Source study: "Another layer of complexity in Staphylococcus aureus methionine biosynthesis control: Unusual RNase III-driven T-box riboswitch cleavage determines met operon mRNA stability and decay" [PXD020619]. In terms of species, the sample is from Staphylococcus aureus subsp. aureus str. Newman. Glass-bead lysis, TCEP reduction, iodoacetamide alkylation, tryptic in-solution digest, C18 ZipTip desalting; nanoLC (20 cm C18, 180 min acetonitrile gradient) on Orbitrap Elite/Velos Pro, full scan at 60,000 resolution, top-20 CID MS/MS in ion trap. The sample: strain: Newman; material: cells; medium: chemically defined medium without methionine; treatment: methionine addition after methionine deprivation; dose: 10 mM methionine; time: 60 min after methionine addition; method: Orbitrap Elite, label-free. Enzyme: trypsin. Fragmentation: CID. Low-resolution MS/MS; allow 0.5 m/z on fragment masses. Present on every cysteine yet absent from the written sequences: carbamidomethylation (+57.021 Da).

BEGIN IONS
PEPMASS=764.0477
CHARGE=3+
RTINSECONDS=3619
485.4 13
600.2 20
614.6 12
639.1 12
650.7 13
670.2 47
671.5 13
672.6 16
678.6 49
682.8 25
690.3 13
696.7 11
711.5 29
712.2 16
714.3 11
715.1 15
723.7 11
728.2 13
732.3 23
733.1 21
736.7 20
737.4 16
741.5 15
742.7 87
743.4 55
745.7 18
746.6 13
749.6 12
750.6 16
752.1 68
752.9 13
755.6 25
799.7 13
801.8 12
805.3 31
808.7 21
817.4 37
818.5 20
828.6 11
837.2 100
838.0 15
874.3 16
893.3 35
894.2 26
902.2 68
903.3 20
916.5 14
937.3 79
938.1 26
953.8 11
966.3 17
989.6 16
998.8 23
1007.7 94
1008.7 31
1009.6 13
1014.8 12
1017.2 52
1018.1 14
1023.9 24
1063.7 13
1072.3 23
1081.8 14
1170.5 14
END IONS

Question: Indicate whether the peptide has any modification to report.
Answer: Modified: yes (oxidation on M14).

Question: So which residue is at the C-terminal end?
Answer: Residue: lysine (K).

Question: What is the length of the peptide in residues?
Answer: 23 residues in total.

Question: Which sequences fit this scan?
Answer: GTVCSLGSHDGVGM[Oxidation]VFGKPIAGK - 0.99

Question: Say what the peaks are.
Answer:
837.2  y17++
937.3  y19++
1017.2  y20++
670.2  y7
817.4  y8
893.3  y18++
808.7  y16++
818.5  y8 iso1
600.2  b6-H2O
737.4  b15++
916.5  y9
1170.5  b12
485.4  y5
1063.7  y10
614.6  b13++
639.1  y13++

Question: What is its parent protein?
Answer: Type II NADH:quinone oxidoreductase (SAV0941, Q99VE0), residues 351 to 373.

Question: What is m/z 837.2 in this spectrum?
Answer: The peak at m/z 837.2 is assigned to y17++, which represents the last 17 residues (GSHDGVGMVFGKPIAGK), charge 2+.

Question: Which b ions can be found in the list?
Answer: b12, b13 and b15.